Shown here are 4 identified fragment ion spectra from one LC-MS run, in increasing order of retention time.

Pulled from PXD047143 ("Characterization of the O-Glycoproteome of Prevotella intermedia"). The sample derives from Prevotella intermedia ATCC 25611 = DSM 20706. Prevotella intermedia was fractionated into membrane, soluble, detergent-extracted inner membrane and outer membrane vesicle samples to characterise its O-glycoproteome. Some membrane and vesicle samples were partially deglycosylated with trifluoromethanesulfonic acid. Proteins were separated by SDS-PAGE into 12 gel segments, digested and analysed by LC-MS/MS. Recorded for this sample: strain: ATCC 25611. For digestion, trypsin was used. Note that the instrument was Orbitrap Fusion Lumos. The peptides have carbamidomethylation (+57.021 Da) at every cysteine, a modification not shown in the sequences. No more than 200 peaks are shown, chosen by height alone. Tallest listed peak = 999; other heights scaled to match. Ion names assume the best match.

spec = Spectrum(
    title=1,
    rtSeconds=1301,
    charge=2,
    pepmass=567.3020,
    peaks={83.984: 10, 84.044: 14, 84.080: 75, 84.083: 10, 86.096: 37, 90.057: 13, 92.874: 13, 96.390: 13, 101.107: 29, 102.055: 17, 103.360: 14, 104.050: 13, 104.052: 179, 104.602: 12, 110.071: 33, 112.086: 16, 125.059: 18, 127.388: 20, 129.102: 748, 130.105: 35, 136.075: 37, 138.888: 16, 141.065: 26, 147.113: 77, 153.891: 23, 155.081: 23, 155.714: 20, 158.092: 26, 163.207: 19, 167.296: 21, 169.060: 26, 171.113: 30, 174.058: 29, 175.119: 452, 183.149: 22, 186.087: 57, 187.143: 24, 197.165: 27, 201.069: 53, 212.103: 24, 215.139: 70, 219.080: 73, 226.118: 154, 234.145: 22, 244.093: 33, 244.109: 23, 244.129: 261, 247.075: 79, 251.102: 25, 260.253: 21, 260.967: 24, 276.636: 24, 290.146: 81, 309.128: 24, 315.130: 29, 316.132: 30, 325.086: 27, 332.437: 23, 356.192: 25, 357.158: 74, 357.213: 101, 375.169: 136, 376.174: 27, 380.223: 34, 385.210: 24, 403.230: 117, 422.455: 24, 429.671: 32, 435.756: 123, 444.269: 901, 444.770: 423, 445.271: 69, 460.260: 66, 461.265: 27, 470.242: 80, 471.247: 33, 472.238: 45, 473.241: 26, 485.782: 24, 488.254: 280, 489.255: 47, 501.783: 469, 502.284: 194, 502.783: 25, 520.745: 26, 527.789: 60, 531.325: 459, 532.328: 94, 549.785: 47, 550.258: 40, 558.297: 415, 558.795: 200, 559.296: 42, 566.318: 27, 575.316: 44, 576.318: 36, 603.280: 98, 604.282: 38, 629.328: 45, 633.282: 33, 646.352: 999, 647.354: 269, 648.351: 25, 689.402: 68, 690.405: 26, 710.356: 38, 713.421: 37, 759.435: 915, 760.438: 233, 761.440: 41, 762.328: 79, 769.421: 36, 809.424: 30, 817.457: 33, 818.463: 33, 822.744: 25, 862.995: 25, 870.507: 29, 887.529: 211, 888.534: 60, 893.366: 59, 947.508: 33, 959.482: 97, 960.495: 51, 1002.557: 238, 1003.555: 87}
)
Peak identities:
175.119  y1 +R
290.146  y2 +D
403.230  y3 +L
531.325  y4 +K
646.352  y5 +D
759.435  y6 +I
380.223  y6^2
887.529  y7 +K
444.269  y7^2
1002.557  y8 +D
501.783  y8^2
247.075  b2 +MD
375.169  b3 +K
488.254  b4 +I
603.280  b5 +D
959.482  b8 +KLD
158.092  y1-NH3
629.328  y5-NH3
870.507  y7-NH3
435.756  y7-NH3^2
357.158  b3-H2O
470.242  b4-H2O
219.080  a2
460.260  a4
558.297  precursor-H2O^2
244.129  internal-DK
357.213  internal-DKI
472.238  internal-DKID
84.080  imm. K-NH3
86.096  imm. L/I
101.107  imm. K
104.052  imm. M
112.086  imm. R-NH3
376.174  b3 13C
444.770  y7^2 13C
445.271  y7^2 13C2
461.265  a4 13C
471.247  b4-H2O 13C
473.241  internal-DKID 13C
489.255  b4 13C
502.284  y8^2 13C
502.783  y8^2 13C2
532.328  y4 13C
558.795  precursor-H2O^2 13C
559.296  precursor-H2O^2 13C2
604.282  b5 13C
647.354  y5 13C
760.438  y6 13C
761.440  y6 13C2
888.534  y7 13C
1003.555  y8 13C
Peptide matches: {"MDKIDKLDR": "almost certain"}
Chemical formula: C47H84N14O16S
Calculated mass: 1132.5910 Da
Intensity explained: 75%
Measured neutral mass: 1132.589 Da

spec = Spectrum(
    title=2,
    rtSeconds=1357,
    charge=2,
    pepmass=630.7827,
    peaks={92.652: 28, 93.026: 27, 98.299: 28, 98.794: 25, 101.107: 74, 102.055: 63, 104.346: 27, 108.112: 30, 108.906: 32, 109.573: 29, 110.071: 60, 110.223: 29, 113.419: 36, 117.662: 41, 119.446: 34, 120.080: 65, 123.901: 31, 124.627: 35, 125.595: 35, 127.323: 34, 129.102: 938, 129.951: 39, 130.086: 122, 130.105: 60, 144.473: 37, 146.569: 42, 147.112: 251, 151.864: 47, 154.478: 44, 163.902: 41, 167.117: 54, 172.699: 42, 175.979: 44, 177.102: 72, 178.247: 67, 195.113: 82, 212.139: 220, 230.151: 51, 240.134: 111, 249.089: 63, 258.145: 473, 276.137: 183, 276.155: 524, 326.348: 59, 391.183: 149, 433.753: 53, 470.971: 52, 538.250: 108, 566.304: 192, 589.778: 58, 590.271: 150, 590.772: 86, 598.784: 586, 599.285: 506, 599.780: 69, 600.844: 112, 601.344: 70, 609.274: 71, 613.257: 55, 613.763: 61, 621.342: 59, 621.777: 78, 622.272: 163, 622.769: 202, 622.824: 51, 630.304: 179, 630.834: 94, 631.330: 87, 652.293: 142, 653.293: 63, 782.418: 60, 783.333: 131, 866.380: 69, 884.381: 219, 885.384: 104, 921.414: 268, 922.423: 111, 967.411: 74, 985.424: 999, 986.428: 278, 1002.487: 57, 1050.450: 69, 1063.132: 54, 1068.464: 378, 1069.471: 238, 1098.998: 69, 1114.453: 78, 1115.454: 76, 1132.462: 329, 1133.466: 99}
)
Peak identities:
147.112  y1 +K
276.155  y2 +E
391.183  y3 +D
538.250  y4 +F
652.293  y5 +N
783.333  y6 +M
884.381  y7 +T
1132.462  y9 +M(+15.99)T
276.137  b2 +KM(+15.99)
609.274  b5 +TTM
1114.453  b9
129.102  y1-H2O
130.086  y1-NH3
258.145  y2-H2O
1068.464  y9-CH4SO
212.139  b2-CH4SO
921.414  b8-CH4SO
1050.450  b9-CH4SO
101.107  a1
598.784  precursor-CH4SO^2
621.777  precursor-H2O^2
622.272  precursor-NH3^2
249.089  internal-M(+15.99)T
102.055  imm. E
120.080  imm. F
130.105  y1-H2O 13C
599.285  precursor-CH4SO^2 13C
622.769  precursor-NH3^2 13C
653.293  y5 13C
885.384  y7 13C
922.423  b8-CH4SO 13C
1069.471  y9-CH4SO 13C
1115.454  b9 13C
1133.466  y9 13C
Peptide matches: {"KM(+15.99)TTMNFDEK": "almost certain"}
Chemical formula: C52H85N13O19S2
Calculated mass: 1259.5526 Da
Intensity explained: 62%
Measured neutral mass: 1259.551 Da

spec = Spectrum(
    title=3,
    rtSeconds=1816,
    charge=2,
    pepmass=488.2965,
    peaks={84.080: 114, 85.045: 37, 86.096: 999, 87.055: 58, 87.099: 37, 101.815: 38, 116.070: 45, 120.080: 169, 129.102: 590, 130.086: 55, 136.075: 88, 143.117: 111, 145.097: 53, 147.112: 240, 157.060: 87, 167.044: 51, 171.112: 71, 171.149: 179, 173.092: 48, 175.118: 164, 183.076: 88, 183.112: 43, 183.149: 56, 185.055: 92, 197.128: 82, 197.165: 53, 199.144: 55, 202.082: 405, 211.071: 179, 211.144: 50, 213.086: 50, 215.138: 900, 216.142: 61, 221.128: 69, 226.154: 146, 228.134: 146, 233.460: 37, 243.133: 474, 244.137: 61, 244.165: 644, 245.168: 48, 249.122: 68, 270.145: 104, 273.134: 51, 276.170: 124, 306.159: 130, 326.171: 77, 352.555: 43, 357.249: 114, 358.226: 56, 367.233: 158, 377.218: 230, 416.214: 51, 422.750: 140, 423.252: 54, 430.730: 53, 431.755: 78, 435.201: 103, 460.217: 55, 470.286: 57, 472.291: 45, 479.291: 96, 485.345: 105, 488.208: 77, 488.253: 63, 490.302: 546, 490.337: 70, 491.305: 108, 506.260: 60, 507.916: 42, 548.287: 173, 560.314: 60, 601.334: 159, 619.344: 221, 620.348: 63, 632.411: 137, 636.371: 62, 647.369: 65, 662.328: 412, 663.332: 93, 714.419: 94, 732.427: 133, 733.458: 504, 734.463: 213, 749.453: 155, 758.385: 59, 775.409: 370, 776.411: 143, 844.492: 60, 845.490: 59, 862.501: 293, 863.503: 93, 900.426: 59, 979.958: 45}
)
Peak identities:
147.112  y1 +K
244.165  y2 +P
357.249  y3 +I
485.345  y4 +K
632.411  y5 +F
733.458  y6 +T
367.233  y6^2
862.501  y7 +E
431.755  y7^2
243.133  b2 +LE
619.344  b5 +TFK
732.427  b6 +I
129.102  y1-H2O
130.086  y1-NH3
226.154  y2-H2O
358.226  y6-H2O^2
844.492  y7-H2O
422.750  y7-H2O^2
326.171  b3-H2O
601.334  b5-H2O
714.419  b6-H2O
215.138  a2
479.291  precursor-H2O^2
183.149  internal-IP-CO
211.144  internal-IP
221.128  internal-TF-CO
249.122  internal-TF
276.170  internal-FK
377.218  internal-TFK
490.302  internal-TFKI
506.260  internal-ETFK
84.080  imm. K-NH3
86.096  imm. L/I
120.080  imm. F
87.099  imm. L/I 13C
216.142  a2 13C
244.137  b2 13C
245.168  y2 13C
423.252  y7-H2O^2 13C
491.305  internal-TFKI 13C
620.348  b5 13C
734.463  y6 13C
845.490  y7-H2O 13C
863.503  y7 13C
Peptide matches: {"LETFKIPK": "almost certain"}
Chemical formula: C47H78N10O12
Calculated mass: 974.5801 Da
Intensity explained: 64%
Measured neutral mass: 974.578 Da
Looks chimeric with: SNINLEMR, 2+, precursor 488.75. Ions: y1 175.118, b2 202.082, y2 306.159, y3 435.201, y4 548.287, y5 662.328, y6 775.409

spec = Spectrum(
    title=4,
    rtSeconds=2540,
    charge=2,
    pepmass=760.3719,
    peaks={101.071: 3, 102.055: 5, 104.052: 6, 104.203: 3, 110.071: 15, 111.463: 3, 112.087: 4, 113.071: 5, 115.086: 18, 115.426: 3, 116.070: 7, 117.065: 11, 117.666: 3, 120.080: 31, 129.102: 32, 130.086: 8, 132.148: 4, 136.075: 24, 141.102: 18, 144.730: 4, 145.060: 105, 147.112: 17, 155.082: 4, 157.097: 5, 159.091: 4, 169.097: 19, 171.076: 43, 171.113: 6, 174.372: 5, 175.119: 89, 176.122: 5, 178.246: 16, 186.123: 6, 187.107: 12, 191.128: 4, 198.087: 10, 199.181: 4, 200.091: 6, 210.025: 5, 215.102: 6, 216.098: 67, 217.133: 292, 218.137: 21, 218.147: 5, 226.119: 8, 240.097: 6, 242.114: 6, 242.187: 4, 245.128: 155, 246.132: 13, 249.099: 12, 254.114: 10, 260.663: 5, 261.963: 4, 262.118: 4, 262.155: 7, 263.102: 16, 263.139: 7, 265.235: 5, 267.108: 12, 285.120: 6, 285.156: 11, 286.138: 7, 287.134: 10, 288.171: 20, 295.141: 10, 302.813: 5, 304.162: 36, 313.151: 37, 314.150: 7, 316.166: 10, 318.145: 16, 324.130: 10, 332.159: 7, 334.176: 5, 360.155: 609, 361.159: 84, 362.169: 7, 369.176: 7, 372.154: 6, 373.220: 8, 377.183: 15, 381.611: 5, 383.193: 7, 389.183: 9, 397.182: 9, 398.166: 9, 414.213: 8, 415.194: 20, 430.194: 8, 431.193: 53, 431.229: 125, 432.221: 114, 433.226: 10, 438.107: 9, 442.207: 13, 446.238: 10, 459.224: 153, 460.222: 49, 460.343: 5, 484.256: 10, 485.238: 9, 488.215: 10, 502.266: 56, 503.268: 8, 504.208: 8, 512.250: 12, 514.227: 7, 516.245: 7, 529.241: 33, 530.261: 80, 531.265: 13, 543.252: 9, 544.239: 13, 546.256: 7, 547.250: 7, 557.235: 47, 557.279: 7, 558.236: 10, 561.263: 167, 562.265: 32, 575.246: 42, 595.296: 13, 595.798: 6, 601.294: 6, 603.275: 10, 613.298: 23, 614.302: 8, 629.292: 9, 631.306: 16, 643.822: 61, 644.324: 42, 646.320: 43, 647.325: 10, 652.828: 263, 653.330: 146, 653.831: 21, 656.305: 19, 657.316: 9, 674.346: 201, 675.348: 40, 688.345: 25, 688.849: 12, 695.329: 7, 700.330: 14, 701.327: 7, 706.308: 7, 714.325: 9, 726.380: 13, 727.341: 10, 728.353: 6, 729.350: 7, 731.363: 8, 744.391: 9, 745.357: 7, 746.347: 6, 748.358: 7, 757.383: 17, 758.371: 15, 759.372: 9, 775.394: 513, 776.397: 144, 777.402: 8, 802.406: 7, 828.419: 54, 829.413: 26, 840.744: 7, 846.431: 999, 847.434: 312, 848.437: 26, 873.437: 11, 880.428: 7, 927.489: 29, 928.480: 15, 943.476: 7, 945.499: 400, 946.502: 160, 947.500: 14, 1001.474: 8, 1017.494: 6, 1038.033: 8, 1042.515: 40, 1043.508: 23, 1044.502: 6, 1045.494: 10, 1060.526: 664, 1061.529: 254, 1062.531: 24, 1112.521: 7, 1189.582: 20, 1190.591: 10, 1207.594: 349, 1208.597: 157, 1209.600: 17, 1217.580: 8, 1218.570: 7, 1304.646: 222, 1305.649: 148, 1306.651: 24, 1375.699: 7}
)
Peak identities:
175.119  y1 +R
304.162  y2 +E
432.221  y3 +Q
561.263  y4 +E
674.346  y5 +L
775.394  y6 +T
846.431  y7 +A
945.499  y8 +V
1060.526  y9 +D
1207.594  y10 +F
1304.646  y11 +P
652.828  y11^2
688.345  y12^2 +A
145.060  b2 +SG
216.098  b3 +A
313.151  b4 +P
575.246  b6 +FD
745.357  b8 +VA
287.134  y2-NH3
414.213  y3-H2O
415.194  y3-NH3
543.252  y4-H2O
544.239  y4-NH3
757.383  y6-H2O
758.371  y6-NH3
828.419  y7-H2O
927.489  y8-H2O
928.480  y8-NH3
1042.515  y9-H2O
1189.582  y10-H2O
595.296  y10-H2O^2
643.822  y11-H2O^2
198.087  b3-H2O
295.141  b4-H2O
442.207  b5-H2O
557.235  b6-H2O
656.305  b7-H2O
727.341  b8-H2O
117.065  a2
285.156  a4
547.250  a6
141.102  internal-AP-CO
169.097  internal-AP
171.113  internal-VA
187.107  internal-DV-CO
215.102  internal-DV
217.133  internal-PF-CO
226.119  internal-GAP
245.128  internal-PF
263.102  internal-FD
286.138  internal-DVA
316.166  internal-APF
360.155  internal-PFD
362.169  internal-FDV
431.193  internal-APFD
459.224  internal-PFDV
530.261  internal-PFDVA
631.306  internal-PFDVAT
101.071  imm. Q
102.055  imm. E
112.087  imm. R-NH3
120.080  imm. F
176.122  y1 13C
218.137  internal-PF-CO 13C
246.132  internal-PF 13C
361.159  internal-PFD 13C
433.226  y3 13C
531.265  internal-PFDVA 13C
558.236  b6-H2O 13C
562.265  y4 13C
595.798  y10-H2O^2 13C
644.324  y11-H2O^2 13C
653.330  y11^2 13C
653.831  y11^2 13C2
675.348  y5 13C
688.849  y12^2 13C
759.372  y6-NH3 13C
776.397  y6 13C
777.402  y6 13C2
847.434  y7 13C
848.437  y7 13C2
946.502  y8 13C
947.500  y8 13C2
1061.529  y9 13C
1062.531  y9 13C2
1190.591  y10-H2O 13C
1208.597  y10 13C
1209.600  y10 13C2
1305.649  y11 13C
1306.651  y11 13C2
Peptide matches: {"SGAPFDVATLEQER": "almost certain"}
Chemical formula: C65H102N18O24
Calculated mass: 1518.7314 Da
Intensity explained: 87%
Measured neutral mass: 1518.729 Da